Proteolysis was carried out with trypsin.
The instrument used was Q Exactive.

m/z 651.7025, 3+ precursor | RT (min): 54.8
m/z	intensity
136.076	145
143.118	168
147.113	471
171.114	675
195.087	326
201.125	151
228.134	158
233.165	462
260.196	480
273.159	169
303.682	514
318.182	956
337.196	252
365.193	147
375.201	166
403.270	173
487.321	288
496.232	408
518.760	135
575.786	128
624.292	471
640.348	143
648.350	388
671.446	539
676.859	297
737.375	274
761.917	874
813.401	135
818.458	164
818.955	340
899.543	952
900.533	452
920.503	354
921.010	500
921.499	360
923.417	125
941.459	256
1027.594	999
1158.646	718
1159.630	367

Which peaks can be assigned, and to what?
y_1 +K = 147.113 | y_2 +L = 260.196 | y_4 +NL = 487.321 | y_6 +AL = 671.446 | y_8 +PM = 899.543 | y_10 +GA = 1027.594 | y_11 +M = 1158.646 | y_12^2 +H = 648.350 | y_13^2 +G = 676.859 | y_15^2 +GL = 761.917 | y_16^2 +I = 818.458 | y_18^2 +GF = 920.503 | b_2 +IG = 171.114 | b_3 +F = 318.182 | a_2 = 143.118 | GH internal = 195.087 | LN internal = 228.134 | GLGH internal = 365.193 | GFIG internal = 375.201 | PMALNL internal = 640.348 | y_18^2+i = 921.010

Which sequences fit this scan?
IGFIGLGHMGAPMALNLLK
Probability correct: 0.99

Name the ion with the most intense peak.
At m/z 1027.594 the ion is y_10, which denotes the last 10 residues (GAPMALNLLK), charge 1+.

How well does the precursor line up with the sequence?
Error in ppm: +6.0 (calculated m/z 651.6986).

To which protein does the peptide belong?
3-hydroxyisobutyrate dehydrogenase (mmsB, A0AAQ0JLD4, Burkholderia cepacia), residues 3 to 21; the same sequence is also encoded elsewhere (other genes: 10).

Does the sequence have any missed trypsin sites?
The peptide contains none.